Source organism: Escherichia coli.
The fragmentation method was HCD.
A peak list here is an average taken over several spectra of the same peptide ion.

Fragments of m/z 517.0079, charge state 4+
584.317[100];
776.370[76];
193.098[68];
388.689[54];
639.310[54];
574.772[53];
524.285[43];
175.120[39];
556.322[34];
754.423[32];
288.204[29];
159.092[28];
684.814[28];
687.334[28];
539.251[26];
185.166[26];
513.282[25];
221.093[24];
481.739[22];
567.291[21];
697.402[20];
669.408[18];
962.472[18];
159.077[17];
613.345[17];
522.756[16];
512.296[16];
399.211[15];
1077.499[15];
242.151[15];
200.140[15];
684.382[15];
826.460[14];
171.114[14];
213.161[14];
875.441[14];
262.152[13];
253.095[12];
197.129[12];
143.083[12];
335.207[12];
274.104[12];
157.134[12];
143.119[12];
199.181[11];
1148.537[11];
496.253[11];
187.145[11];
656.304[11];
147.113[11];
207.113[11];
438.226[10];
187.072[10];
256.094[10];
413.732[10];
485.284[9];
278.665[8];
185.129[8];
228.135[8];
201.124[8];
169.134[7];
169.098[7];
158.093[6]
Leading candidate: NLREAIGYADSVHDYVSR (prob. 99%)
Modified residues: none
Calculated monoisotopic mass: 2064.0025 Da
Backbone bonds with an ion: 14 of 17
Protein: Bacterioferritin (bfr, P0ABD3)
Position in protein: 100-117
Protein's organism: Escherichia coli
Order taken from the database: N1-L2, R3-E4, Y15-V16
Marked peaks:
175.120: y1+
262.152: y2+
524.285: y4+
639.310: y5+
776.370: y6+
388.689: y6++
875.441: y7+
438.226: y7++
962.472: y8+
481.739: y8++
1077.499: y9+
539.251: y9++
1148.537: y10+
574.772: y10++
656.304: y11++
684.814: y12++
228.135: b2+
513.282: b4+
584.317: b5+
697.402: b6+
754.423: b7+
158.093: y1-NH3+
496.253: b4-NH3+
567.291: b5-NH3+
200.140: a2+
485.284: a4+
556.322: a5+
669.408: a6+
143.119: int. IG-CO
157.134: int. AI-CO
159.077: int. AD-CO
171.114: int. IG
185.129: int. AI
187.072: int. AD
193.098: int. GY-CO
221.093: int. GY
242.151: int. AIG
253.095: int. HD
256.094: int. ADS-H2O
274.104: int. ADS